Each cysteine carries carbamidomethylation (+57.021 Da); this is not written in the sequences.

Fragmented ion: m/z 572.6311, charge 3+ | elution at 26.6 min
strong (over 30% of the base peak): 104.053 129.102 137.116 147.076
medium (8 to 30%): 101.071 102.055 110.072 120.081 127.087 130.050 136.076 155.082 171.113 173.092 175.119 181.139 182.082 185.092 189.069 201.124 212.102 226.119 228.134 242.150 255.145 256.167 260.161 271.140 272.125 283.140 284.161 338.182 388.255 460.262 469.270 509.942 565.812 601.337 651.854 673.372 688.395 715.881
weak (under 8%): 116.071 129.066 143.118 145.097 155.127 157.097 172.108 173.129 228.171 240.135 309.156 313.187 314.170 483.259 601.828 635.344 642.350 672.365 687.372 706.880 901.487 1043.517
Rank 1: MGPGATAGGAEKSNVKIQ
Estimated probability: 0.99
Monoisotopic mass: 1714.8672 Da
Precursor error: +2.5 ppm
Bonds covered: 9 of 17
Species: Homo sapiens
Neutral mass: 1714.871 Da
Order taken from the database: M1-G2, T6-A7, G8-K12, S13-V15
Peak labels:
m/z 101.071: Q immonium
m/z 102.055: E immonium
m/z 104.053: M immonium
m/z 129.066: y1-H2O
m/z 130.050: y1-NH3
m/z 147.076: y1
m/z 189.069: b2
m/z 212.102: int. GPG
m/z 226.119: int. PGA
m/z 242.150: y2-H2O
m/z 260.161: y2
m/z 283.140: int. GPGA
m/z 388.255: y3
m/z 509.942: y16³⁺
m/z 565.812: y11²⁺
m/z 651.854: y13²⁺
m/z 687.372: y14²⁺
m/z 688.395: y6
m/z 706.880: y15-H2O²⁺
m/z 715.881: y15²⁺

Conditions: Organism of origin: Homo sapiens. Recorded for this sample: strain: MCF-7; material: cell lysate; method: SILAC, Q Exactive; silac pair: MCF-7 vs MCF-7 control. MS2 fragmentation method: HCD.